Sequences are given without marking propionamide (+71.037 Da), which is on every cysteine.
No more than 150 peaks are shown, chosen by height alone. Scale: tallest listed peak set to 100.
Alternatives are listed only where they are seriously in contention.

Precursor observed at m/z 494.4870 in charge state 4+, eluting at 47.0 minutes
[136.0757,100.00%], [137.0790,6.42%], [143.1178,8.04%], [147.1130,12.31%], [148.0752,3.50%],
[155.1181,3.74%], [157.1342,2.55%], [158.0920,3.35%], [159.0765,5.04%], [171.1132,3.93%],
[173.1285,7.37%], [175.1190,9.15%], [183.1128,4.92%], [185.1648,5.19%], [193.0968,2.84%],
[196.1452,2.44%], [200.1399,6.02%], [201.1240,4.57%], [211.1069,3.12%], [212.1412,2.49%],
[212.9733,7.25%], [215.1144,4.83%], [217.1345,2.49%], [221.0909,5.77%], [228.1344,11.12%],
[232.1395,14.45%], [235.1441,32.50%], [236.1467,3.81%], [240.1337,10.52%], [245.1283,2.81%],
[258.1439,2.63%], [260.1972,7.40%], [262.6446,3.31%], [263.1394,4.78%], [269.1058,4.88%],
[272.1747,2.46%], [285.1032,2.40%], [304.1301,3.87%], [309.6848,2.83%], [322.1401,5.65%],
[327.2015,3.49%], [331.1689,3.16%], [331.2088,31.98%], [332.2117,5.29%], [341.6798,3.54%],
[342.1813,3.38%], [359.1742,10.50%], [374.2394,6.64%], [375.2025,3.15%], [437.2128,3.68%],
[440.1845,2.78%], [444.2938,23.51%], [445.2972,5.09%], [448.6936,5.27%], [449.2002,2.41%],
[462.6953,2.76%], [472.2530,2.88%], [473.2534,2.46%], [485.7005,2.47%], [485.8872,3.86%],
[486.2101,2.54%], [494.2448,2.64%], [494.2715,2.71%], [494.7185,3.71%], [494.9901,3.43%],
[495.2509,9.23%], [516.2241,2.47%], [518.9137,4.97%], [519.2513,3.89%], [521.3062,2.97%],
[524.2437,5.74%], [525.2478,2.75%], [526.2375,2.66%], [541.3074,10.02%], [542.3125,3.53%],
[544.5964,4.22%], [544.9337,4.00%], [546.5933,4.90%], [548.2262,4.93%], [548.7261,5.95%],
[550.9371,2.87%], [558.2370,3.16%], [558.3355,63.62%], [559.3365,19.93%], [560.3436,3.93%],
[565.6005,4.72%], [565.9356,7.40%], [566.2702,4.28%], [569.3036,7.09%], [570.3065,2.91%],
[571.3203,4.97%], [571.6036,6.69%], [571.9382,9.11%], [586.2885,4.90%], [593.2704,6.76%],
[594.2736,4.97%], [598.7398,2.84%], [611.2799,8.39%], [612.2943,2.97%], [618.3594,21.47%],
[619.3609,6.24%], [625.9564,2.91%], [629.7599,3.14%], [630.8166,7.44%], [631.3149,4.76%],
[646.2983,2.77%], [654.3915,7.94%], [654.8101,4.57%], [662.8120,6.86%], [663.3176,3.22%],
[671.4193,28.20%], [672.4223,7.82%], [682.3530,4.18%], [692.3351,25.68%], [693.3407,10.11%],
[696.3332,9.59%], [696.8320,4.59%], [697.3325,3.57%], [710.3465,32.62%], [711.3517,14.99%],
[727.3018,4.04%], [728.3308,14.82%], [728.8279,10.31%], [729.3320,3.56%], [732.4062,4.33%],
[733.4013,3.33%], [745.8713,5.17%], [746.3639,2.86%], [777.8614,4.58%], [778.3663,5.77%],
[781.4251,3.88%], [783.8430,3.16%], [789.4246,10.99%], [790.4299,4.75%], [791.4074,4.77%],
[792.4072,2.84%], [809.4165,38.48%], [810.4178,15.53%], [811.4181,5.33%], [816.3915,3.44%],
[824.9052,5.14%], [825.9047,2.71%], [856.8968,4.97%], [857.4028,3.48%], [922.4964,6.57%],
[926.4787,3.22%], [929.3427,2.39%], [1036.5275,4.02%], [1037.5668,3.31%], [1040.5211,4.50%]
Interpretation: VYGTVM(+15.99)HMNHGNPFNLK (65%); alternatively VYGTVMHM(+15.99)NHGNPFNLK (30%)
The doubt is over which residue is modified.
Neutral mass: 1973.919 Da
Fragment matches (top candidate): 136.0757 (immonium Y), 235.1441 (a2), 618.3594 (y5), 728.3308 (y12^2+), 147.1130 (y1), 789.4246 (y7), 240.1337 (int(GTV-18)), 728.8279 (y12^2+ iso1), 696.3332 (y12-64^2+), 571.9382 (y15^3+ iso1), 260.1972 (y2), 571.6036 (y15^3+), 374.2394 (y3), 137.0790 (immonium Y iso1), 619.3609 (y5 iso1), 778.3663 (y13^2+ iso1), 322.1401 (int(YGT)), 745.8713 (y13-64^2+), 824.9052 (y15-64^2+), 518.9137 (y13^3+), 856.8968 (y15^2+), 586.2885 (y10^2+), 263.1394 (b2), 790.4299 (y7 iso1), 696.8320 (y12-64^2+ iso1), 777.8614 (y13^2+), 654.8101 (y11^2+), 1040.5211 (y9), 732.4062 (y6), 519.2513 (y13^3+ iso1), 304.1301 (int(YGT-18)), 485.8872 (y12^3+), 236.1467 (a2 iso1), 697.3325 (y12-64^2+ iso2), 729.3320 (y12^2+ iso2), 857.4028 (y15^2+ iso1), 926.4787 (y8), 375.2025 (int(FNL)), 521.3062 (y4), 625.9564 (y16^3+), 472.2530 (int(PFNL)), 309.6848 (y5^2+), 245.1283 (b2-18), 646.2983 (y11-17^2+), 258.1439 (int(GTV)), 516.2241 (b9-18^2+)

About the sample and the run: The material is from Bos taurus. The sample: strain: German Holstein; material: kidney cortex and medulla; medium: total mixed ration, 15% crude protein. The peptides come from proteins digested with trypsin. Instrument: Q Exactive HF.